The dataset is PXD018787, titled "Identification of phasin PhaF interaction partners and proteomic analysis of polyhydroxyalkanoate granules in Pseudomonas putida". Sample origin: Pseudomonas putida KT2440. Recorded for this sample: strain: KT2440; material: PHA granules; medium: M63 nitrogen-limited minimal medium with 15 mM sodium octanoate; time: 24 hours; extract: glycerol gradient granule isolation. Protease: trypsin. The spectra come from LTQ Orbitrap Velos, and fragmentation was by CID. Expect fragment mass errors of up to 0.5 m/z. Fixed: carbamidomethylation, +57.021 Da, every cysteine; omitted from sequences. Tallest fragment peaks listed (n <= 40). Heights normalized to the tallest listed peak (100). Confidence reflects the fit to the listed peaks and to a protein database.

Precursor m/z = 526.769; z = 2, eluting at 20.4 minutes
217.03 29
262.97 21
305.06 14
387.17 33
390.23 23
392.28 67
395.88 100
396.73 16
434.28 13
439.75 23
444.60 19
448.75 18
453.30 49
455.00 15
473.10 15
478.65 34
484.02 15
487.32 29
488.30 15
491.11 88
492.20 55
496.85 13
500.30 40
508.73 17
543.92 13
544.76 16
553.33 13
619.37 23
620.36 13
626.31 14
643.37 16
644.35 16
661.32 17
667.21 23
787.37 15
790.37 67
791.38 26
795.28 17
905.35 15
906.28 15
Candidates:
1. FDGNKVSGTK 99%
Intensity explained: 52% | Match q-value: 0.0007 | Protein: Outer membrane protein OprG (oprG, Q88QI8) | Residues: 48-57 | Order not fixed by the main ion series: G3-N4, G8-T9
Peak labels: 262.97 b2, 305.06 y3, 392.28 y4, 395.88 y8^2, 434.28 b4, 453.30 y9^2, 491.11 y5, 619.37 y6, 643.37 b6-18, 644.35 b6-17, 661.32 b6, 787.37 b8-18, 790.37 y8, 791.38 y8 M+1, 905.35 y9, 906.28 b9